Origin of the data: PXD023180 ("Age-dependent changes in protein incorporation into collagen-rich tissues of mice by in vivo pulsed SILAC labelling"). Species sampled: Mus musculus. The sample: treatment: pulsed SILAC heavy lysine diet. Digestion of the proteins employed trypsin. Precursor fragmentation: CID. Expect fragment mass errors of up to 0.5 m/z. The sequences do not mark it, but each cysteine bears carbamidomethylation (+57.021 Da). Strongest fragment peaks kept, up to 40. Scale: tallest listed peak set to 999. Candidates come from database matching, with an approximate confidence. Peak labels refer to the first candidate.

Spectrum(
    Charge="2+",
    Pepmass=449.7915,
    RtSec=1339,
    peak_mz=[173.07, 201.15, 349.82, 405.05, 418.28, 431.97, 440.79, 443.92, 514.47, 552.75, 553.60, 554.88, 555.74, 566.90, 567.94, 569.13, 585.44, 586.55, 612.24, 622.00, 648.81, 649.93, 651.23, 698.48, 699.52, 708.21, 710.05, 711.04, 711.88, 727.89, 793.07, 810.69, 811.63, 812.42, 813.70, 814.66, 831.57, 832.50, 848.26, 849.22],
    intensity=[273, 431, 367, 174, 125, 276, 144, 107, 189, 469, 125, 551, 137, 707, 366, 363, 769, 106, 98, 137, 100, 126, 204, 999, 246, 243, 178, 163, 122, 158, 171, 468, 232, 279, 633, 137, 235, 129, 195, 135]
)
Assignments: y4 (514.47), y5 (585.44), y6 (698.48), y6++ (349.82), b2 (201.15), b6 (612.24), a2 (173.07), precursor-H2O++ (440.79), y5 isotope (586.55), y6 isotope (699.52)
Rank 1: AEIANIK(+6.02)K(+6.02) - almost certain
Modifications: a heavy SILAC label on K7 and a heavy SILAC label on K8 | Formula: C27[13C]12H71N11O12 | Calculated mass: 897.5686 Da | Mass error: -0.2 ppm | Intensity explained: 33% | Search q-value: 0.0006 | Source protein: Keratin, type II cytoskeletal 1b (Krt77, Q6IFZ6) | Residues: 397-404 | Observed mass: 897.568 Da | Order not fixed by the main ion series: A1-E2, N5-I6